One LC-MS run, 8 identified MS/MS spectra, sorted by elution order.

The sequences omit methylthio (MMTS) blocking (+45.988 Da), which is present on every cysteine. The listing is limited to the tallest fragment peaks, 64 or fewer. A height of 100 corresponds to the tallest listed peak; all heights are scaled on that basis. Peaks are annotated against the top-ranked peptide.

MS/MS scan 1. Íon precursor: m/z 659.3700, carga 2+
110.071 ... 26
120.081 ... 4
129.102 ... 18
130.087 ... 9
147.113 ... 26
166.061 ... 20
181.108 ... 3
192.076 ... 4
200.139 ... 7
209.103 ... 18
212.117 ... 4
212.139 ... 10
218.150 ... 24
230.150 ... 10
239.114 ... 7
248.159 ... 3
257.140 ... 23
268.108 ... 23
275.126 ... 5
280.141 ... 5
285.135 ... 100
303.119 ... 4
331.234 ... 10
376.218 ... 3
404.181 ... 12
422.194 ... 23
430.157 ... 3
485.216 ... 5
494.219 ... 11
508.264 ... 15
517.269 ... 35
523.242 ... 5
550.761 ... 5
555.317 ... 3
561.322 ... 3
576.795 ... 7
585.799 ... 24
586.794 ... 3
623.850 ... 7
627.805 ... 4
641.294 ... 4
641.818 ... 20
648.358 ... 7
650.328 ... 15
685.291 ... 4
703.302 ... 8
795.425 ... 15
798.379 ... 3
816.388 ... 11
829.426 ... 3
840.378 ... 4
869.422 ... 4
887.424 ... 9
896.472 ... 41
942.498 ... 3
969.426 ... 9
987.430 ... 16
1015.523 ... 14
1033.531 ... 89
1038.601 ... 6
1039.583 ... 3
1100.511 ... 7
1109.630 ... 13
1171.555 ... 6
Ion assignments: 147.11 = y1, 248.16 = y2, 376.22 = y4, 1038.60 = y10, 1109.63 = y11, 555.32 = y11^2, 623.85 = y12^2, 209.10 = b2, 280.14 = b3, 829.43 = b8, 942.50 = b9, 129.10 = y1-H2O, 130.09 = y1-NH3, 230.15 = y2-H2O, 181.11 = a2, 110.07 = Imm-H
Peptide: AHAGEHLLLGATK [almost certain, 99%]
Backbone bonds with an ion: 7 of 12
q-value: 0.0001

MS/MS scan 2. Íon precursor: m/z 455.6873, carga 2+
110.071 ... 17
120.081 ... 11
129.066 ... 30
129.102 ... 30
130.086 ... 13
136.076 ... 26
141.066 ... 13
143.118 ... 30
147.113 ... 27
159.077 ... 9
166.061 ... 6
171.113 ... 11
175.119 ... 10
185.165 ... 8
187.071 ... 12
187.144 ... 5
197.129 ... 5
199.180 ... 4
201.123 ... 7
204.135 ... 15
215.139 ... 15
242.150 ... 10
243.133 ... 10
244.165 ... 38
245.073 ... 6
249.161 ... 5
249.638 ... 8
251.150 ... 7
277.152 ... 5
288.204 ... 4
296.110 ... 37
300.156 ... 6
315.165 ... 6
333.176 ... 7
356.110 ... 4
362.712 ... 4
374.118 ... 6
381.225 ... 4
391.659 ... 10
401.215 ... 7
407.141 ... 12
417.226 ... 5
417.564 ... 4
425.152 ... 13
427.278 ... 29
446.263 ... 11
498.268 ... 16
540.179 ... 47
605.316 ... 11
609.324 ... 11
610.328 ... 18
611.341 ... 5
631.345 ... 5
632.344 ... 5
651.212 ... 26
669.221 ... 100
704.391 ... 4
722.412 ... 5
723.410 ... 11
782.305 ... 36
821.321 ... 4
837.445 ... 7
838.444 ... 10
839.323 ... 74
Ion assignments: 147.11 = y1, 296.11 = y2, 425.15 = y3, 540.18 = y4, 669.22 = y5, 782.31 = y6, 391.66 = y6^2, 839.32 = y7, 129.07 = b2, 242.15 = b3, 129.10 = y1-H2O, 130.09 = y1-NH3, 407.14 = y3-H2O, 651.21 = y5-H2O, 821.32 = y7-H2O, 143.12 = internal-GL-CO, 171.11 = internal-GL, 215.14 = internal-LE-CO, 243.13 = internal-LE, 300.16 = internal-GLE, 356.11 = internal-EDE-H2O, 374.12 = internal-EDE
Peptide: AGLEDECK [almost certain, 99%]
Backbone bonds with an ion: 7 of 7
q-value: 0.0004

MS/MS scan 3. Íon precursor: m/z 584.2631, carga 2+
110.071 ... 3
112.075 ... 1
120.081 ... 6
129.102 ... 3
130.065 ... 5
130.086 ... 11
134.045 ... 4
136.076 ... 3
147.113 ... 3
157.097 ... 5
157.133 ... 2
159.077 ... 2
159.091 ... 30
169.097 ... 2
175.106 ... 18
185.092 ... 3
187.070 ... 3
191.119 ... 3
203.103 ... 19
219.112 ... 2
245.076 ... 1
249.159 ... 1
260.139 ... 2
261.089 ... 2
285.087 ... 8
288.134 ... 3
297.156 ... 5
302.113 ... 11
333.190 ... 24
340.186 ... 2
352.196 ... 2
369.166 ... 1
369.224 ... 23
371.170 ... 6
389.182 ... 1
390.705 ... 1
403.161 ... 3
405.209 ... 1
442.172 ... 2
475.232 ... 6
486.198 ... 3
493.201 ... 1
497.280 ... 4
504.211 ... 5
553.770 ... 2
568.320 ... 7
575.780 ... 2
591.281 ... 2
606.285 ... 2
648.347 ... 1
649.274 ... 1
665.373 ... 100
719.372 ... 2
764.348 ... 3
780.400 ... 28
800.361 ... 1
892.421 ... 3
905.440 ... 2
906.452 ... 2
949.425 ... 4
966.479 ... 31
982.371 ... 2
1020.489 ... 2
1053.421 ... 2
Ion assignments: 134.05 = y1, 493.20 = b4, 606.29 = b5, 719.37 = b6, 905.44 = b8, 245.08 = y2-H2O, 110.07 = Imm-H
Peptide: EHPEILEGED [highly likely, 85%]
Backbone bonds with an ion: 5 of 9
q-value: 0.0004
Likely also present: TTWDPAQPPR [z=2] - 203.10 = b2, 369.22 = y3, 389.18 = b3, 497.28 = y4, 504.21 = b4, 568.32 = y5, 665.37 = y6, 780.40 = y7, 800.36 = b7, 966.48 = y8

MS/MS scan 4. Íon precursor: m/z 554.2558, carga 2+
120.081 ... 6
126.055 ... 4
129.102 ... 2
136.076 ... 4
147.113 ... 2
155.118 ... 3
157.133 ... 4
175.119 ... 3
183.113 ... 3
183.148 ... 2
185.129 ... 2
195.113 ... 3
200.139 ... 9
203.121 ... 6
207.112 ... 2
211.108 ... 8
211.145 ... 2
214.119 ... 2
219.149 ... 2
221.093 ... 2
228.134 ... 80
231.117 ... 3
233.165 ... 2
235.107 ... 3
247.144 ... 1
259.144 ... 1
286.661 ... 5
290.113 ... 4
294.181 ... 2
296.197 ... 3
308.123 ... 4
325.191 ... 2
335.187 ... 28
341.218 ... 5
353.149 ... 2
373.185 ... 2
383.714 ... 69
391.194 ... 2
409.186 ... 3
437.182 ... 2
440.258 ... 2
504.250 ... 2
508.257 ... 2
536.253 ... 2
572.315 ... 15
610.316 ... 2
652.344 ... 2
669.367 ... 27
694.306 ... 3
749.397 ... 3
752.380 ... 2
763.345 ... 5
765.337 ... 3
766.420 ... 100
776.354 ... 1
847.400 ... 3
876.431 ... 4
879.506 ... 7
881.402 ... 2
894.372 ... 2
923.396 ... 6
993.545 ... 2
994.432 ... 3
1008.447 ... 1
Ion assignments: 175.12 = y1, 694.31 = y6, 765.34 = y7, 894.37 = y8, 214.12 = b2
Peptide: VNEAACDIAR [highly likely, 90%]
Backbone bonds with an ion: 4 of 9
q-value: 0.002
Likely also present: INIPPPSVNR [z=2] - 228.13 = b2, 341.22 = b3, 572.32 = y5, 669.37 = y6, 766.42 = y7, 879.51 = y8, 993.55 = y9

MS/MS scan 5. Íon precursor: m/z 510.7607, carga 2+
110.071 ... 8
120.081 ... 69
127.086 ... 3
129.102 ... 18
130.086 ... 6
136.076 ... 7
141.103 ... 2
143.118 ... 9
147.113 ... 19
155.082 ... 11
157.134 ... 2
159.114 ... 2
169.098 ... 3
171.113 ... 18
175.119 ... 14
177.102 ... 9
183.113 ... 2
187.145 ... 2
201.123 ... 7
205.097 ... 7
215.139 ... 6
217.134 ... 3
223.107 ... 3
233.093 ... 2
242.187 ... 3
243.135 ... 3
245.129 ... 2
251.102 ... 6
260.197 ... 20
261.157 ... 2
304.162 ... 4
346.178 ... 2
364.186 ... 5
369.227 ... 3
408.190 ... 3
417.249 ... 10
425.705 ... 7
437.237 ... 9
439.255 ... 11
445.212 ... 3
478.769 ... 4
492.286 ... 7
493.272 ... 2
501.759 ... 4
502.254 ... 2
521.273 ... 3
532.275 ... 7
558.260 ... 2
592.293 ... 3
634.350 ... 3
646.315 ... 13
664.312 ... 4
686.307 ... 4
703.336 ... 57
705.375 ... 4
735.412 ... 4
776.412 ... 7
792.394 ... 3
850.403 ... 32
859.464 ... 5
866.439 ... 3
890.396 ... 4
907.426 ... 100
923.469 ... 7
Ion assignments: 175.12 = y1, 304.16 = y2, 417.25 = y3, 532.28 = y4, 646.32 = y5, 703.34 = y6, 850.40 = y7, 425.71 = y7^2, 907.43 = y8, 171.11 = b2, 686.31 = y6-NH3, 890.40 = y8-NH3, 445.21 = y8-H2O^2, 143.12 = a2, 177.10 = internal-GF-CO, 205.10 = internal-GF, 215.14 = internal-LE-CO, 243.14 = internal-LE, 120.08 = Imm-F
Peptide: IGFGNDLER [almost certain, 99%]
Backbone bonds with an ion: 8 of 8
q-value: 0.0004

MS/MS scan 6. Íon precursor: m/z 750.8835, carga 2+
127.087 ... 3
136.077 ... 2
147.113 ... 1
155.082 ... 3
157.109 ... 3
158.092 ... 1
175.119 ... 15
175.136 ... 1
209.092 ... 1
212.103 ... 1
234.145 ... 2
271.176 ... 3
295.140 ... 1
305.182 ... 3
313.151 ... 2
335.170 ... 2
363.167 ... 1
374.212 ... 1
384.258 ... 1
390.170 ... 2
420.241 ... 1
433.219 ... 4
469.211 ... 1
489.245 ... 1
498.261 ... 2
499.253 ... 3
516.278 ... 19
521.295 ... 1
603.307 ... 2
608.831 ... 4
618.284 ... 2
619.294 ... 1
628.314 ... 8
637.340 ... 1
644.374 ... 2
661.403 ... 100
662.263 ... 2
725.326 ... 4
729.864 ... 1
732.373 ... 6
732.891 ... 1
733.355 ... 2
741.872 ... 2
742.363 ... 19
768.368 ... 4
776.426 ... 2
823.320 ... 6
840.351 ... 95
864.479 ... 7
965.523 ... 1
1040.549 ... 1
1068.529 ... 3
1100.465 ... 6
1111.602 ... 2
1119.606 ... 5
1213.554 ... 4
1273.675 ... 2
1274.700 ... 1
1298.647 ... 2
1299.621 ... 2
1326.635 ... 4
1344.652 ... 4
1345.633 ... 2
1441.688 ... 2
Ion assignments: 175.12 = y1, 661.40 = y5, 776.43 = y6, 1068.53 = y8, 1344.65 = y10, 433.22 = b3, 725.33 = b5, 363.17 = b5^2, 840.35 = b6, 469.21 = b7^2, 1100.47 = b8, 1213.55 = b9, 1326.64 = b10, 157.11 = y1-H2O, 158.09 = y1-NH3, 271.18 = y2-NH3, 384.26 = y3-NH3, 644.37 = y5-NH3, 823.32 = b6-NH3, 1298.65 = a10, 741.87 = p-H2O^2, 742.36 = p-NH3^2, 136.08 = Imm-Y
Peptide: RFEYEDPYLIR [almost certain, 99%]
Backbone bonds with an ion: 8 of 10
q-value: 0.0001

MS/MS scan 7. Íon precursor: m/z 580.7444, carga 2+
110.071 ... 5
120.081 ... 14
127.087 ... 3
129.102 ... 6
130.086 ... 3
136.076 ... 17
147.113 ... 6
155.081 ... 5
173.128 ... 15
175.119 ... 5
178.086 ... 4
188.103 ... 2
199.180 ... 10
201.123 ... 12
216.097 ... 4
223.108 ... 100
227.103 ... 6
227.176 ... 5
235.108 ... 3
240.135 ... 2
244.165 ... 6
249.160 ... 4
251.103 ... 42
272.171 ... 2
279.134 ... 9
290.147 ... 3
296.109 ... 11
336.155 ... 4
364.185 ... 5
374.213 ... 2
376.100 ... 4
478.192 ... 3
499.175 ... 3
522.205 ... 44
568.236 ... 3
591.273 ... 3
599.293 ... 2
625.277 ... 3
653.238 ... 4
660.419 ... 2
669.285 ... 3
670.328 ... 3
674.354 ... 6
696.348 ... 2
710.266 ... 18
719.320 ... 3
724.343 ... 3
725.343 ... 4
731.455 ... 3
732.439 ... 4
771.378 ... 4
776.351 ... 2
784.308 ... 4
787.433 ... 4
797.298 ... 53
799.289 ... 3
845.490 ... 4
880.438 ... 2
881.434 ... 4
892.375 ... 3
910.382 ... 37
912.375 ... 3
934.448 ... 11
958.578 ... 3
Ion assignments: 147.11 = y1, 296.11 = y2, 522.21 = y4, 653.24 = y5, 710.27 = y6, 797.30 = y7, 910.38 = y8, 251.10 = b2, 364.19 = b3, 129.10 = y1-H2O, 130.09 = y1-NH3, 892.38 = y8-H2O, 223.11 = a2, 173.13 = internal-LS-CO, 201.12 = internal-LS, 227.10 = internal-PE, 376.10 = internal-PEC, 136.08 = Imm-Y
Peptide: SYLSGMPECK [almost certain, 99%]
Backbone bonds with an ion: 7 of 9
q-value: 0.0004

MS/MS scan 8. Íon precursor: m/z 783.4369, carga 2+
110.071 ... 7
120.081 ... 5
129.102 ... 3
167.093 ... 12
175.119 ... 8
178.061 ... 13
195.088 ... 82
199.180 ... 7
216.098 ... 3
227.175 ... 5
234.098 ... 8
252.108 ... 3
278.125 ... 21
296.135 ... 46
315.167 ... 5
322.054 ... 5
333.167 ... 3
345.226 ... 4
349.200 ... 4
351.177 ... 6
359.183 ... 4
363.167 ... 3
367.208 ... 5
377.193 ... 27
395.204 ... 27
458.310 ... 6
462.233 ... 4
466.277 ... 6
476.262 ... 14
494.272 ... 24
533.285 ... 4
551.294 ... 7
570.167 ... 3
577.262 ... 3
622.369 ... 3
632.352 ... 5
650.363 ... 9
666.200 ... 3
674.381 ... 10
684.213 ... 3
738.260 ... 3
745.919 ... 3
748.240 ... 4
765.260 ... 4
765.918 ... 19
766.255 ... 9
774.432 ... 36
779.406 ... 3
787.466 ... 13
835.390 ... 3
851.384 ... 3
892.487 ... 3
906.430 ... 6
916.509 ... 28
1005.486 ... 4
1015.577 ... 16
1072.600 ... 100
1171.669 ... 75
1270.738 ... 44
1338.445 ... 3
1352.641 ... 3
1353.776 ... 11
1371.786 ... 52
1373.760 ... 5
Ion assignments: 175.12 = y1, 345.23 = y3, 458.31 = y4, 674.38 = y6, 787.47 = y7, 916.51 = y8, 1015.58 = y9, 1072.60 = y10, 1171.67 = y11, 1270.74 = y12, 1371.79 = y13, 195.09 = b2, 296.14 = b3, 395.20 = b4, 494.27 = b5, 551.29 = b6, 650.36 = b7, 779.41 = b8, 892.49 = b9, 1353.78 = y13-H2O, 745.92 = y14-H2O^2, 278.13 = b3-H2O, 377.19 = b4-H2O, 476.26 = b5-H2O, 533.29 = b6-H2O, 632.35 = b7-H2O, 167.09 = a2, 367.21 = a4, 466.28 = a5, 622.37 = a7, 774.43 = p-H2O^2, 110.07 = Imm-H
Peptide: GHTVVGVEISEIGIR [almost certain, 99%]
Backbone bonds with an ion: 11 of 14
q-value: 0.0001

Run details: The biological material was derived from Rattus norvegicus. Conditions of this sample: strain: BXH6 recombinant inbred; material: liver; genotype: Tuft1 nonsense mutant. The sample was digested using trypsin. Spectra were recorded on Orbitrap Exploris 480 using HCD fragmentation.